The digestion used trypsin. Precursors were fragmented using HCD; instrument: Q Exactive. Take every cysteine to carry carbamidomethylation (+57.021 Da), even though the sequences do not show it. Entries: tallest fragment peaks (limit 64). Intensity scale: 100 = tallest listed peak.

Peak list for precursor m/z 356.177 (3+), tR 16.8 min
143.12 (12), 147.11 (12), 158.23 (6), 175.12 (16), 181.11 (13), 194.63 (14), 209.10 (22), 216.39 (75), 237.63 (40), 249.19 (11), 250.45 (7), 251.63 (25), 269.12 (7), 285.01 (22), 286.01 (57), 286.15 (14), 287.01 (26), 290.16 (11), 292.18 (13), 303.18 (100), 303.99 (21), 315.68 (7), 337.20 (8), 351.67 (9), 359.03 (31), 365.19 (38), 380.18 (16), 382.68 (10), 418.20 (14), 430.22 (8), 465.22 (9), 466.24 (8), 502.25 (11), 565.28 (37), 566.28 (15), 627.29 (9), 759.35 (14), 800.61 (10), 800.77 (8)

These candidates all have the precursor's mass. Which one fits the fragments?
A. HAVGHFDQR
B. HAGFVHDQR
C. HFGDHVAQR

Candidate A: HAVGHFDQR.

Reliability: 99%
Peaks accounted for:
y2: 303.18
b4: 365.19
y4: 565.28
b5(2+): 251.63
b2: 209.10
y1: 175.12
y6(2+): 380.18
y6: 759.35
y3: 418.20
y2-NH3: 286.15
a2: 181.11
b3-H2O: 290.16
b5: 502.25
b7(2+): 382.68
y5(2+): 351.67
a4: 337.20